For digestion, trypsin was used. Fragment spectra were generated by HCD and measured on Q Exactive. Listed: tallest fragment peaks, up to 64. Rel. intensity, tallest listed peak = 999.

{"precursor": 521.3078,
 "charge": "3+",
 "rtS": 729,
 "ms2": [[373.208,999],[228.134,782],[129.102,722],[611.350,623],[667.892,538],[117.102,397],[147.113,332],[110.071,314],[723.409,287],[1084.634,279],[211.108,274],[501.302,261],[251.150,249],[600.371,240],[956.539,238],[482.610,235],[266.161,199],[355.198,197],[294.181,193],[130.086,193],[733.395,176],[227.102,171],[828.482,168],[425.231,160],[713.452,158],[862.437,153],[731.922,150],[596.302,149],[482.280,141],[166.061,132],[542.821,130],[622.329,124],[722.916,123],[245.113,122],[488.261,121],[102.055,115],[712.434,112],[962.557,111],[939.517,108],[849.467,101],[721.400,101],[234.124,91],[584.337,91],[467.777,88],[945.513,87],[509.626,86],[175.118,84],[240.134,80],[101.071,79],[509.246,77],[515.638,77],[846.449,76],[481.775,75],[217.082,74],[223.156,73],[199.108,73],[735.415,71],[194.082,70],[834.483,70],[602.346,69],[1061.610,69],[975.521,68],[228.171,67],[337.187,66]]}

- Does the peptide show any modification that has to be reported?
  No modifications to list.

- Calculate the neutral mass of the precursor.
  The value is 1560.902 Da, the product of (m/z − 1.00728) and 3.

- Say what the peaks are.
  {"147.113": "y1", "373.208": "y3", "501.302": "y4", "600.371": "y5", "713.452": "y6", "828.482": "y7", "956.539": "y8", "1084.634": "y9", "542.821": "y9 2+", "611.350": "y10 2+", "667.892": "y11 2+", "731.922": "y12 2+", "228.134": "b2", "425.231": "b7 2+", "481.775": "b8 2+", "1061.610": "b9", "129.102": "y1-H2O", "130.086": "y1-NH3", "355.198": "y3-H2O", "939.517": "y8-NH3", "602.346": "y10-H2O 2+", "722.916": "y12-H2O 2+", "723.409": "y12-NH3 2+", "211.108": "b2-NH3", "945.513": "b8-NH3", "199.108": "internal PE-CO", "223.156": "internal IH-CO", "227.102": "internal PE", "228.171": "internal VK", "251.150": "internal IH", "266.161": "internal HK", "509.246": "internal HKQD", "101.071": "Q immonium", "102.055": "E immonium", "110.071": "H immonium"}

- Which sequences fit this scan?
  VQIHKQDIVKPEK
Match confidence: very high, 99%

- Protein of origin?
  Triadin (TRDN, Q13061), residues 538 to 550.

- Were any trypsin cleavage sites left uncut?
  1 (after K5).

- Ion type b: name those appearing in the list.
  b2, b7, b8 and b9.

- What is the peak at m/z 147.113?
  m/z 147.113 corresponds to y1, i.e. the last residue (K), charge 1+.